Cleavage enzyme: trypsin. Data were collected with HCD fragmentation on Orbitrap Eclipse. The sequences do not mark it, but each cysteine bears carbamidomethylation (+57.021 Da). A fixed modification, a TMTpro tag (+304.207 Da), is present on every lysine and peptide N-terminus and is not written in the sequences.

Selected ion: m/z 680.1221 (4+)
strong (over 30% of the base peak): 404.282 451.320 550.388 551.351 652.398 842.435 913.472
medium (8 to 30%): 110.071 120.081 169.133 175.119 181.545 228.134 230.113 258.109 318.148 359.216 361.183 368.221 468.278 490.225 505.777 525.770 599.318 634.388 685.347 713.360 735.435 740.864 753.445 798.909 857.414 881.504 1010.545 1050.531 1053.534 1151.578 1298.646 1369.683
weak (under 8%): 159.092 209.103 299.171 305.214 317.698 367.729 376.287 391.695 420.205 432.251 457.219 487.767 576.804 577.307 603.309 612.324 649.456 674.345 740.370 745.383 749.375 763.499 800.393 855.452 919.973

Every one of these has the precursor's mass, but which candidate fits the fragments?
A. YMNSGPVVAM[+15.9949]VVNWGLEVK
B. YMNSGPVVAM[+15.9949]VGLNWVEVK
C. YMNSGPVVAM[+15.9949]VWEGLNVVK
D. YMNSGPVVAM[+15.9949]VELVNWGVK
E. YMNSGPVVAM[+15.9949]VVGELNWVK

Option: C; peptide: YMNSGPVVAM[+15.9949]VWEGLNVVK.

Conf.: 99%
Assigned peaks:
159.092  Imm-W
305.214  whole tag
451.320  y(1)
468.278  b(1)
550.388  y(2)
599.318  b(2)
649.456  y(3)
713.360  b(3)
763.499  y(4)
800.393  b(4)
857.414  b(5)
1053.534  b(7)